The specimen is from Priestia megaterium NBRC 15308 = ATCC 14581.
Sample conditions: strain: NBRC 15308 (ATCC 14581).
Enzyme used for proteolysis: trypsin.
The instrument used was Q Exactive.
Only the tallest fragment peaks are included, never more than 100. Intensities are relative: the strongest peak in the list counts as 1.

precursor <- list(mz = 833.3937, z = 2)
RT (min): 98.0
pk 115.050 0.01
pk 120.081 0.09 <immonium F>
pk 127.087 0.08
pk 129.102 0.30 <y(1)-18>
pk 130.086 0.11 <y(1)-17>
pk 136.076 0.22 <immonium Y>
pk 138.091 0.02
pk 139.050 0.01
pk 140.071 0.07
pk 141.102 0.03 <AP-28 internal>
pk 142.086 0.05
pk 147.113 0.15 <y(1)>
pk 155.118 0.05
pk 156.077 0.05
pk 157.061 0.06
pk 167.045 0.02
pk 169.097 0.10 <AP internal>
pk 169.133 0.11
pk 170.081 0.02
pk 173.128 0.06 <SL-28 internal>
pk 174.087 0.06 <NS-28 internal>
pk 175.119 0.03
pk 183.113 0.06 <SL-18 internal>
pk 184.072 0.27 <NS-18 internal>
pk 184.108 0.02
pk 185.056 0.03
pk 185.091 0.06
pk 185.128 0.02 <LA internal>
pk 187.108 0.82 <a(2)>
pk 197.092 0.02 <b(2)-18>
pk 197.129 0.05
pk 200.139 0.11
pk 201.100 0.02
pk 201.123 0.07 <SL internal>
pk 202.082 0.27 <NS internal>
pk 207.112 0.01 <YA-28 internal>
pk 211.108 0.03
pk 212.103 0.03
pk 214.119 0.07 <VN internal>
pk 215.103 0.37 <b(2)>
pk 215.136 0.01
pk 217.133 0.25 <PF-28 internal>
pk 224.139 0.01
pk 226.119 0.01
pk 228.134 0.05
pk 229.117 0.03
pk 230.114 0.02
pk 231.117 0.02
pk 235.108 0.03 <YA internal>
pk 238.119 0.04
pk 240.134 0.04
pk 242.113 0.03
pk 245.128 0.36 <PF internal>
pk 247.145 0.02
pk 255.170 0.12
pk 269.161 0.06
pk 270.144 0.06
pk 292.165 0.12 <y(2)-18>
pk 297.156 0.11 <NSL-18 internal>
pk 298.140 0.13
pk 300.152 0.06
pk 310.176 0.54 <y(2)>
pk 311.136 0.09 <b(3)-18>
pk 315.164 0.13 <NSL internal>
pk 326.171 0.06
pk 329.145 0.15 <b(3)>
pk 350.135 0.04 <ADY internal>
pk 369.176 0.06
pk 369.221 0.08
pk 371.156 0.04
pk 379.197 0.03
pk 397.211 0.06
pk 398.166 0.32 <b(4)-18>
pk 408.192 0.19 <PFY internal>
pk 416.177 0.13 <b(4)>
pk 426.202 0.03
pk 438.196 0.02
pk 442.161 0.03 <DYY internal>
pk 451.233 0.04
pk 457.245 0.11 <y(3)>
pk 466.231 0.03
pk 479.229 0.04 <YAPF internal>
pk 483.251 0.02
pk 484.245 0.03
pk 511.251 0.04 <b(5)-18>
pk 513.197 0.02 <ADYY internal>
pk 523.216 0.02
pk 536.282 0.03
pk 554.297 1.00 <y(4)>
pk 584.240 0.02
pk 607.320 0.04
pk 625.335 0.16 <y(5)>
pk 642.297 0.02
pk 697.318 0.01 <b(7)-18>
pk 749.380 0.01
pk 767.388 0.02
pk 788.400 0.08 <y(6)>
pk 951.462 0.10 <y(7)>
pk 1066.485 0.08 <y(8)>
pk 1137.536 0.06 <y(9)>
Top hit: DVNSLADYYAPFYK [0.99]
Calculated mass: 1664.7722 Da; Matched intensity: 76%; Protein match: LysM domain protein (BG04_5496, A0A0B6A9K9); Residues: 42-55